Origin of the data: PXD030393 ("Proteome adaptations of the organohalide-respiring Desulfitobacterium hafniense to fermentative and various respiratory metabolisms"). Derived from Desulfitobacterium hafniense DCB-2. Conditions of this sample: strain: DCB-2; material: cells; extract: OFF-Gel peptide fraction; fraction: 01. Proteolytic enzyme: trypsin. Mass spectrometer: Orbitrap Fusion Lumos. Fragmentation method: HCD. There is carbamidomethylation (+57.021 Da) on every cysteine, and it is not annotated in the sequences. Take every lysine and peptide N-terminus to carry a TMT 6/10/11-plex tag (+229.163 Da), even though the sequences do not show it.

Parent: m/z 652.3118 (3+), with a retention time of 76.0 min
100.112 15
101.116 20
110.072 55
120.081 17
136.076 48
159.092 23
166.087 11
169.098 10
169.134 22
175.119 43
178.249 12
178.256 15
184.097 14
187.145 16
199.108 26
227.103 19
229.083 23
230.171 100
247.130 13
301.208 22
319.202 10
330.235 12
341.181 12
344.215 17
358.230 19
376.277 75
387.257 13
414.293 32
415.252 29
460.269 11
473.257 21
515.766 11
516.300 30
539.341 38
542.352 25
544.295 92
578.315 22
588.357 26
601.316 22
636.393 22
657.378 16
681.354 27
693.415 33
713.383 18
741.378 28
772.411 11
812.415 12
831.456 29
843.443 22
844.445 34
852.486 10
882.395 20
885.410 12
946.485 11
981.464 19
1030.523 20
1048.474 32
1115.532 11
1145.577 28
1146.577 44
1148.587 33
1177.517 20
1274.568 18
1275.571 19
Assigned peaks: 166.087 (y1), 885.410 (y7), 1048.474 (y8), 1177.517 (y9), 1274.568 (y10), 344.215 (b1), 415.252 (b2), 544.295 (b3), 681.354 (b4), 341.181 (b4 2+), 387.257 (a2), 516.300 (a3), 110.072 (H immonium), 120.081 (F immonium), 136.076 (Y immonium), 230.171 (cleaved tag), 1275.571 (y10 M+1)
Proposed sequence: NAEHPEYTDRFEAF (99%)
Modified residues: only the fixed ones | Chemical formula: C85[13C]4H124N21[15N]O28 | Calculated mass: 1953.9060 Da | Error: +3.9 ppm | Bond coverage: 8 of 13 | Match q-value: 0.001 | Protein's organism: Desulfitobacterium hafniense